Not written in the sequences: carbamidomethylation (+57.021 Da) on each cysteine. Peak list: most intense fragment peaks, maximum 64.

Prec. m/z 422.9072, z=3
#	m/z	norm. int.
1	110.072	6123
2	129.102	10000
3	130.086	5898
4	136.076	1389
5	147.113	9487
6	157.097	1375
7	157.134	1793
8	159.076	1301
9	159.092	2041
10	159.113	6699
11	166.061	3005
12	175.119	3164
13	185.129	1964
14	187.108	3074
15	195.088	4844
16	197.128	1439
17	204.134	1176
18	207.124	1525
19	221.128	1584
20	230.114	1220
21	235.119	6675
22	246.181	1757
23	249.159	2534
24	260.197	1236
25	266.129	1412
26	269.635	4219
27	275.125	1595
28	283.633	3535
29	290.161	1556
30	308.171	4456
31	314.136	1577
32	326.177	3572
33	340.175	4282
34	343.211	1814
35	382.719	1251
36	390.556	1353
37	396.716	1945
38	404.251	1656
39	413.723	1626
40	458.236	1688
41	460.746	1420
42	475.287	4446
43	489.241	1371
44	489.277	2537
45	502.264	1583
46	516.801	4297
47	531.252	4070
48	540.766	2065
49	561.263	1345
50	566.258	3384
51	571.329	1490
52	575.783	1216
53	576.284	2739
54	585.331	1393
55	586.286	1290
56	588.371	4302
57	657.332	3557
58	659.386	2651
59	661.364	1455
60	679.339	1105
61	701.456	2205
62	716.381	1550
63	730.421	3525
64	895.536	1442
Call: PHHGHLLAGTVK
Confidence: confident, 99%
Theoretical neutral mass: 1265.6993 Da; Precursor mass error: +0.4 ppm; Matched intensity: 49%; Bond coverage: 10 of 11; Source protein: Isoleucine--tRNA ligase, cytoplasmic (A0A0F7SKY3); Position in protein: 56-67; Observed mass: 1265.700 Da; Order not shown by the fragments: G4-H5
Annotation:
ion	m/z
immonium H	110.072
y1-H2O	129.102
y1-NH3	130.086
y1	147.113
a2	207.124
internal-AGT	230.114
b2	235.119
y2	246.181
b5²⁺	283.633
internal-GHL	308.171
b6²⁺	340.175
y11³⁺	390.556
b7²⁺	396.716
y4	404.251
b9²⁺	460.746
y5	475.287
b10-H2O²⁺	502.264
y10²⁺	516.801
b5	566.258
y11²⁺	585.331
y6	588.371
b6	679.339
y7	701.456
y9	895.536

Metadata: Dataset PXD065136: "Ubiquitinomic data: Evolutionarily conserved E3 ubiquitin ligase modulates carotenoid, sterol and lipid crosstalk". Derived from Phaffia rhodozyma. The sample: strain: CBS 6938; genotype: wild type; material: cells; time: 12 h culture; extract: K-ε-GG ubiquitin remnant peptide enrichment. Proteins were digested with trypsin. The fragmentation method was HCD, and the measurements were made on Q Exactive HF-X.